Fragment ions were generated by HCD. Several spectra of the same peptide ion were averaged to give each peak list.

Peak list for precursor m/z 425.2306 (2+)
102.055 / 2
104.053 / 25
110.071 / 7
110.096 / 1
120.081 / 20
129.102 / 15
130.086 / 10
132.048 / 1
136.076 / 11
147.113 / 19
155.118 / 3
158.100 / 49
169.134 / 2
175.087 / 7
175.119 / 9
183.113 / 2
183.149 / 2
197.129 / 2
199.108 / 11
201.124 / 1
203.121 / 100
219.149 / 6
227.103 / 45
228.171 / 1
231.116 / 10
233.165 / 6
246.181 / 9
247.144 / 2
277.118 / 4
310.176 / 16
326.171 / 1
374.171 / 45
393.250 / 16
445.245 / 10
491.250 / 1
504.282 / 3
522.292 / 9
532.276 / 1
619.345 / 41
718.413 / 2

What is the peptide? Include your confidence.
* MVPEFVK - 99%

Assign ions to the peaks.
102.055 -> imm. E; 104.053 -> imm. M; 120.081 -> imm. F; 129.102 -> y1-H2O; 130.086 -> y1-NH3; 147.113 -> y1; 169.134 -> int VP-CO; 197.129 -> int VP; 199.108 -> int PE-CO; 203.121 -> a2; 219.149 -> int FV-CO; 227.103 -> int PE; 228.171 -> y2-H2O; 231.116 -> b2; 246.181 -> y2; 247.144 -> int FV; 277.118 -> int EF; 310.176 -> y5++; 326.171 -> int VPE; 374.171 -> int PEF; 393.250 -> y3; 504.282 -> y4-H2O; 522.292 -> y4; 619.345 -> y5; 718.413 -> y6

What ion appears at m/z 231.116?
Ion: b2. m/z: 231.116. Corresponds to the first 2 residues (MV), charge 1+.

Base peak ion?
At m/z 203.121 the ion is a2, which denotes the first 2 residues (MV), charge 1+, minus CO.

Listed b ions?
b2.